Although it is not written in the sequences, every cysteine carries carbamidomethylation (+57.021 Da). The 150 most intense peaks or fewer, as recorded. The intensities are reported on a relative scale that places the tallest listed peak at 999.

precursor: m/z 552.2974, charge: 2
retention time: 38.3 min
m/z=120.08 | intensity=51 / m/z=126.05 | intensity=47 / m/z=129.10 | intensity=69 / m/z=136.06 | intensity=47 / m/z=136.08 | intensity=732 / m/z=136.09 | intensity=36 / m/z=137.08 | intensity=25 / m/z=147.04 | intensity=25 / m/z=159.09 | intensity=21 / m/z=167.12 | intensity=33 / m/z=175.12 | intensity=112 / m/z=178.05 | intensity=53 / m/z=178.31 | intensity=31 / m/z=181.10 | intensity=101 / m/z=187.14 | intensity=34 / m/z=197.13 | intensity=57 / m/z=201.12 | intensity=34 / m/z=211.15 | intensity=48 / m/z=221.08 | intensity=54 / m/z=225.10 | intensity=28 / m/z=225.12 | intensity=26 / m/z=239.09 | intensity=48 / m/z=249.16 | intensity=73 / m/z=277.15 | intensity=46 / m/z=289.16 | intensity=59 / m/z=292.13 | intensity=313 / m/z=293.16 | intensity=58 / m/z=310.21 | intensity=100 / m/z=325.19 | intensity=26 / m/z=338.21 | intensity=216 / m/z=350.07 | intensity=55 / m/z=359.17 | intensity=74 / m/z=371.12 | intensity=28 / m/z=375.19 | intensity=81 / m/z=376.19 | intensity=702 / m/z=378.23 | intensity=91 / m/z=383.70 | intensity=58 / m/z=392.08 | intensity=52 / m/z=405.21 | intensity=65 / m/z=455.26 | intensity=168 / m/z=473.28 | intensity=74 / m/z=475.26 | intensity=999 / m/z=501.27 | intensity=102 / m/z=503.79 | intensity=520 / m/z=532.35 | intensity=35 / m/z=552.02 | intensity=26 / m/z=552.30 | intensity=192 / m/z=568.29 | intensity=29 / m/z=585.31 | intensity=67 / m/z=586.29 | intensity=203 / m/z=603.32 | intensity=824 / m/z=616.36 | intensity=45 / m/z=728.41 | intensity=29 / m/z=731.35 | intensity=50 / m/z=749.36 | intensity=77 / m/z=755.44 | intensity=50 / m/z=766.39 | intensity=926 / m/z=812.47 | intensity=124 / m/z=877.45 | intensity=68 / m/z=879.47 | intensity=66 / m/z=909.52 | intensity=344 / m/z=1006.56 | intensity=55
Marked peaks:
- 175.12: y1
- 603.32: y4
- 766.39: y5
- 383.70: y5(2+)
- 879.47: y6
- 225.12: b2
- 338.21: b3
- 501.27: b4
- 585.31: y4-H2O
- 586.29: y4-NH3
- 293.16: y4-H2O(2+)
- 749.36: y5-NH3
- 375.19: y5-NH3(2+)
- 197.13: a2
- 310.21: a3
- 473.28: a4
- 552.30: precursor(2+)
- 249.16: int LY-CO
- 277.15: int LY
- 136.08: Imm-Y
- 159.09: Imm-W
- 137.08: Imm-Y iso1
Likeliest peptide: [-17.0265]-QLLYWELR (95%)
Modified residues: cyclisation to pyroglutamate on the N-terminus
Calculated monoisotopic mass: 1102.5811 Da
Matched intensity: 47%
Bonds covered: 4 of 7
From protein: APC membrane recruitment protein 1 (AMER1, Q5JTC6)
Protein positions: 567-574
Species: Homo sapiens

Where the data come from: Organism: Homo sapiens. The sample: strain: HEK293T; material: cell lysate immunoprecipitate; genotype: Flag-DCLK1 overexpression; extract: co-immunoprecipitation. Protein digestion was performed with trypsin. Fragmentation was carried out by HCD, with Q Exactive Plus as the instrument.